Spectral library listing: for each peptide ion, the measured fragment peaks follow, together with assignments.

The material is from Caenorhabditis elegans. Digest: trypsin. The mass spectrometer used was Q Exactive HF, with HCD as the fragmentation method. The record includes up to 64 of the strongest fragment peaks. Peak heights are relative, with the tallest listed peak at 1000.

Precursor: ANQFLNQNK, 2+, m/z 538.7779
84.045 , 278 [Q-NH3 immonium] | 84.081 , 204 [K-NH3 immonium] | 86.097 , 361 [L/I immonium] | 87.055 , 111 [N immonium] | 88.039 , 41 | 101.071 , 1000 [Q immonium] | 120.081 , 210 [F immonium] | 129.102 , 490 [y1-H2O]
130.087 , 90 [y1-NH3] | 132.077 , 156 | 141.066 , 289 | 147.113 , 197 [y1] | 158.092 , 142 [a2] | 169.061 , 406 [b2-NH3] | 186.087 , 597 [b2] | 203.114 , 187
209.056 , 45 | 225.098 , 42 | 226.083 , 151 | 226.118 , 91 | 228.135 , 45 [internal-LN] | 231.113 , 99 | 233.166 , 60 | 243.109 , 369 [internal-NQ]
244.092 , 90 | 244.130 , 88 [y2-NH3] | 248.140 , 110 [internal-QF-CO] | 261.156 , 436 [y2] | 269.125 , 56 | 276.136 , 57 [internal-QF] | 296.136 , 42 [b3-H2O] | 297.119 , 300 [b3-NH3]
299.062 , 43 | 301.059 , 66 | 314.146 , 373 [b3] | 354.176 , 39 | 356.122 , 63 | 358.136 , 64 | 371.206 , 129 [y3-H2O] | 372.188 , 278 [y3-NH3]
389.215 , 236 [y3] | 390.177 , 52 [internal-NQF] | 399.166 , 408 | 416.194 , 140 | 427.160 , 64 | 437.231 , 266 | 444.188 , 64 [b4-NH3] | 452.180 , 40
461.214 , 87 [b4] | 468.219 , 81 | 469.207 , 101 | 485.249 , 41 [y4-H2O] | 485.738 , 60 | 486.233 , 224 [y4-NH3] | 503.258 , 713 [y4] | 504.248 , 148
599.314 , 85 [y5-NH3] | 616.342 , 667 [y5] | 746.383 , 72 [y6-NH3] | 763.410 , 612 [y6] | 857.417 , 43 | 874.442 , 222 [y7-NH3] | 891.466 , 137 [y7] | 999.450 , 44
Assignment confidence: almost certain

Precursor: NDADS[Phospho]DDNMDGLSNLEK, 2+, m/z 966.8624
147.113 , 171 [y1] | 184.072 , 127 | 202.083 , 195 [a2] | 228.708 , 151 | 230.077 , 1000 [b2] | 240.135 , 91 | 258.145 , 174 [y2-H2O] | 276.156 , 190 [y2]
283.107 , 108 [b3-H2O] | 284.089 , 127 [b3-NH3] | 301.116 , 341 [b3] | 389.239 , 122 [y3] | 503.281 , 305 [y4] | 590.314 , 503 [y5] | 760.426 , 646 [y7] | 836.243 , 133
875.443 , 360 [y8] | 1006.483 , 151 [y9] | 1120.528 , 171 [y10] | 1534.651 , 334 [y14-H3PO4]
Assignment confidence: almost certain

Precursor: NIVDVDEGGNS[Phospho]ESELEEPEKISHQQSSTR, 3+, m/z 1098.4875
228.134 , 1000 [b2] | 229.442 , 84 | 245.076 , 26 [internal-DE] | 327.203 , 323 [b3] | 428.216 , 29 | 442.230 , 317 [b4] | 450.232 , 35 [y4] | 459.171 , 30 [internal-DVDE]
541.297 , 42 [b5] | 578.291 , 33 [y5] | 699.362 , 261 [y12++] | 706.349 , 110 [y6] | 754.878 , 28 [y13-H2O++] | 763.882 , 31 [y13++] | 764.373 , 31 | 785.366 , 26 [b7]
828.394 , 27 [y14++] | 843.408 , 125 [y7] | 884.946 , 101 [y15++] | 919.079 , 35 | 930.442 , 162 [y8] | 949.458 , 29 [y16++] | 953.999 , 27 | 990.124 , 43
990.792 , 76 | 992.979 , 81 [y17++] | 993.487 , 114 [y17++ isotope] | 1014.404 , 35 | 1022.789 , 28 | 1023.104 , 27 | 1043.527 , 33 [y9] | 1057.483 , 29
1060.823 , 44 | 1092.511 , 39 | 1149.029 , 29 [y20-H3PO4++] | 1150.044 , 42 | 1171.603 , 44 [y10] | 1177.547 , 77 [y21-H3PO4++] | 1206.055 , 243 [y22-H3PO4++] | 1226.536 , 79 [y21++]
1255.047 , 105 [y22++] | 1261.568 , 45 | 1262.571 , 102 | 1270.585 , 120 [y23-H3PO4++] | 1310.555 , 82 [y23-H2O++] | 1311.080 , 38 | 1319.570 , 96 [y23++] | 1328.093 , 297 [y24-H3PO4++]
1368.573 , 39 [y24-NH3++] | 1377.070 , 115 [y24++] | 1377.609 , 261 [y25-H3PO4++] | 1397.698 , 200 [y12] | 1398.733 , 105 | 1418.623 , 37 | 1426.630 , 184 [y25++] | 1427.110 , 146
1435.141 , 294 [y26-H3PO4++] | 1475.136 , 34 [y26-H2O++] | 1475.637 , 84 [y26-H2O++ isotope] | 1484.121 , 104 [y26++] | 1484.655 , 410 [y27-H3PO4++] | 1526.746 , 41 [y13] | 1527.749 , 71 [y13 isotope] | 1533.660 , 128 [y27++]
Assignment confidence: highly likely
Other possibilities: NIVDVDEGGNSES[Phospho]ELEEPEKISHQQSSTR, less likely